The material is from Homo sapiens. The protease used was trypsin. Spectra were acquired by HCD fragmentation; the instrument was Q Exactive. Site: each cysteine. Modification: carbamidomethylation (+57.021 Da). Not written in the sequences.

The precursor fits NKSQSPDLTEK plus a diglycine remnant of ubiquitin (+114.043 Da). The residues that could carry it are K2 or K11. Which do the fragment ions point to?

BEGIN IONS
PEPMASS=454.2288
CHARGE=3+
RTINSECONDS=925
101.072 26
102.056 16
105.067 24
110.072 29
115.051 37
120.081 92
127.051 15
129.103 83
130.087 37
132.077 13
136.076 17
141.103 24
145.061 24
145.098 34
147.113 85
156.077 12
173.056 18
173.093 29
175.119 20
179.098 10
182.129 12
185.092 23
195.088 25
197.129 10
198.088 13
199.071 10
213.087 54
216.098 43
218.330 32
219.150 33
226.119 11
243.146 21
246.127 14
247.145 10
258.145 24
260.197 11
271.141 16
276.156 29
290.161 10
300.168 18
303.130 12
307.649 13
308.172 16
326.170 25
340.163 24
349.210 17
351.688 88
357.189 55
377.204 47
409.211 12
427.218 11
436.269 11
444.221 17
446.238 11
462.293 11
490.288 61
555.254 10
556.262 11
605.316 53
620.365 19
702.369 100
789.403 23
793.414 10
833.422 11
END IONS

y1 at 147.113, y6^2+ at 351.688 and y6 at 702.369 can be matched with the modification on K2, but not with it on K11. The modification is on K2: NK[GG]SQSPDLTEK.

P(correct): 99%
Peak annotations:
- 147.113: y1
- 276.156: y2
- 377.204: y3
- 490.288: y4
- 605.316: y5
- 702.369: y6
- 351.688: y6^2+
- 789.403: y7
- 357.189: b2
- 179.098: b2^2+
- 444.221: b3
- 129.103: y1-18
- 130.087: y1-17
- 258.145: y2-18
- 340.163: b2-17
- 555.254: b4-17
- 303.130: int(SQS)
- 326.170: int(PDL)
- 427.218: int(PDLT)
- 556.262: int(PDLTE)
- 101.072: imm Q
- 102.056: imm E